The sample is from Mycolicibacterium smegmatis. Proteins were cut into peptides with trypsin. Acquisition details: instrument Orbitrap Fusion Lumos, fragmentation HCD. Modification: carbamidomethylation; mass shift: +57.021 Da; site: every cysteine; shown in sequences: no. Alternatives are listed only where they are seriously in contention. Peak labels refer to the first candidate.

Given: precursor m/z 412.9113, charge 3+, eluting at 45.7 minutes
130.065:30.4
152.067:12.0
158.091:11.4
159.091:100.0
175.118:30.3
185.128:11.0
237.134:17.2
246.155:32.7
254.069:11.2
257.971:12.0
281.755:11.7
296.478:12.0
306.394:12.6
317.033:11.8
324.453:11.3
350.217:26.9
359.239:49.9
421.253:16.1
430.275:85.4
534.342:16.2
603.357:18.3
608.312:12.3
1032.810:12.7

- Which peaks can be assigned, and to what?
  159.091 = Imm-W; 430.275 = y4; 359.239 = y3; 246.155 = y2; 175.118 = y1; 350.217 = b3; 603.357 = b6-H2O; 237.134 = b2; 534.342 = b5; 421.253 = b4; 158.091 = y1-NH3; 185.128 = internal LA

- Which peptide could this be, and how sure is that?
  * VHLALSWALAR - high, 99%

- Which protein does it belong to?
  ATP-dependent DNA helicase UvrD2 (MSMEG_1952, A0QTT0), residues 563 to 573 (other genes whose proteins hold it: 1).